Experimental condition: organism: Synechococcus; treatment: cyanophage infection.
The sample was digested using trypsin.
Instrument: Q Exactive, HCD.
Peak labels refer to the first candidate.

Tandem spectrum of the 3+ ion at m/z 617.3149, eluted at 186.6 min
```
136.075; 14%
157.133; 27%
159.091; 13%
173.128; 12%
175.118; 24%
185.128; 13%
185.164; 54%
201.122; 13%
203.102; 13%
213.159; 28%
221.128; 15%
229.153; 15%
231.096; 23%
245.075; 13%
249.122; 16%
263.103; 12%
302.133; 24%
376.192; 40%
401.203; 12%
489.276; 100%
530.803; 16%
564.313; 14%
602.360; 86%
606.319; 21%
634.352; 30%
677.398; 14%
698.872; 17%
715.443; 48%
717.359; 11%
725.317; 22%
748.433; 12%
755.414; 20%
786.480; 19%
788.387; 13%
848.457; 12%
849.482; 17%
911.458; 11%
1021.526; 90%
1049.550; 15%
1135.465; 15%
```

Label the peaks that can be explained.
175.118  y1
203.102  a2
231.096  b2
302.133  b3
376.192  y3
401.203  b4
489.276  y4
602.360  y5
715.443  y6
786.480  y7

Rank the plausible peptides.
{"TEAVQSGFDEALLLNSR": 0.99}
Probably mixed in: VLGDTALLEFR, charge 2, m/z 617.34; its peaks: b2 213.159, y4 564.313, y5 677.398, y6 748.433, y7 849.482, y9 1021.526